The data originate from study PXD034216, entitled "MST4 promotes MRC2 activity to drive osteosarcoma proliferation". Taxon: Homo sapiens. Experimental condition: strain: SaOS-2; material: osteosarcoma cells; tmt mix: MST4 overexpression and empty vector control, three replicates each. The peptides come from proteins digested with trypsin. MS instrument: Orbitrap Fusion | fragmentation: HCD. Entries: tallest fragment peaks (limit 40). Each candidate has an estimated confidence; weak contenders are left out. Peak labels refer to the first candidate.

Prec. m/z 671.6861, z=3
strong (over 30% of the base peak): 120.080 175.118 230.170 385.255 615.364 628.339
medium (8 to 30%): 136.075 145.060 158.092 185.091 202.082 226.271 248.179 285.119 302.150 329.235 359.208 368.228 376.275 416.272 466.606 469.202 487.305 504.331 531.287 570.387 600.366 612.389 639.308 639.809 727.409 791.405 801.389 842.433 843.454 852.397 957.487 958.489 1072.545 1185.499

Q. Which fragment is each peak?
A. y1 at 175.118; y3 at 385.255; y5 at 612.389; y6 at 727.409; y7 at 842.433; b1 at 329.235; b2 at 416.272; b3 at 487.305; b4 at 615.364; b7 at 958.489; b8 at 1072.545; y1-NH3 at 158.092; y3-NH3 at 368.228; whole tag at 230.170

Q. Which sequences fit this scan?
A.
1) [+229.1629]-VSAQLDDNVDDNIPLR - 0.99